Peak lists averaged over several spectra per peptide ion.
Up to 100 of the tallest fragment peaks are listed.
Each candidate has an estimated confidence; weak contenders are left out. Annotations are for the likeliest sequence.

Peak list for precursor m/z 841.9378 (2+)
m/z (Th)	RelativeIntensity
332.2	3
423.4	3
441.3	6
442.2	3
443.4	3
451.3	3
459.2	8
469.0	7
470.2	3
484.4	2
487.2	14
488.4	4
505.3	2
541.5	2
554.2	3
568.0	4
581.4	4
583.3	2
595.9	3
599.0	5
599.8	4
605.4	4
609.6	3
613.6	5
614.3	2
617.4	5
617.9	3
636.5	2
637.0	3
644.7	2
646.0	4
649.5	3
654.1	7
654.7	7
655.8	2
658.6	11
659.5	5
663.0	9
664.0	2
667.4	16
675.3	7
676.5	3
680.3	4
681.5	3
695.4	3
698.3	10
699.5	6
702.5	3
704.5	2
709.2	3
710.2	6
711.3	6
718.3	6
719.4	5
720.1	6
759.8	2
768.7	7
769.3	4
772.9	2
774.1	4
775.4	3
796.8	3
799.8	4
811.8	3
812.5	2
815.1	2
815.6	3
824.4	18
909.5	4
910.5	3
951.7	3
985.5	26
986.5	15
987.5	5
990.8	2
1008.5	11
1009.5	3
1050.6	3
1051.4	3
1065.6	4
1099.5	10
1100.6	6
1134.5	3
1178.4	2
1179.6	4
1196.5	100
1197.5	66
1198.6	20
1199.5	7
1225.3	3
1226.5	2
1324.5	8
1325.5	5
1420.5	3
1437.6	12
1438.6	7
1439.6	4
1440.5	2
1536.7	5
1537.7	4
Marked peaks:
* 1196.5 = y11
* 1197.5 = y11 iso1
* 985.5 = y9
* 667.4 = y12 2+
* 986.5 = y9 iso1
* 487.2 = b4
* 1437.6 = b13
* 1008.5 = b9
* 698.3 = b6
* 1099.5 = y10
* 663.0 = b12 2+
* 1324.5 = b12
* 459.2 = a4
* 1438.6 = b13 iso1
* 675.3 = y6
* 1100.6 = y10 iso1
* 441.3 = y4-NH3
* 1325.5 = b12 iso1
* 1536.7 = b14
* 488.4 = b4 iso1
* 1537.7 = b14 iso1
* 680.3 = b6-H2O
* 1179.6 = y11-NH3
* 1009.5 = b9 iso1
* 1420.5 = b13-NH3
Peptide: FTTHPNPNVGC[Carbamidomethyl]VIVK
ID confidence: very strong
Modified residues: carbamidomethylation on C11 | Monoisotopic mass: 1681.8610 Da | Intensity explained: 54% | Protein: Riboflavin biosynthesis protein RibD (ribD, P25539)

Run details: Source organism: Escherichia coli. Acquired with CID fragmentation. Fragment m/z values are accurate only to about 0.5.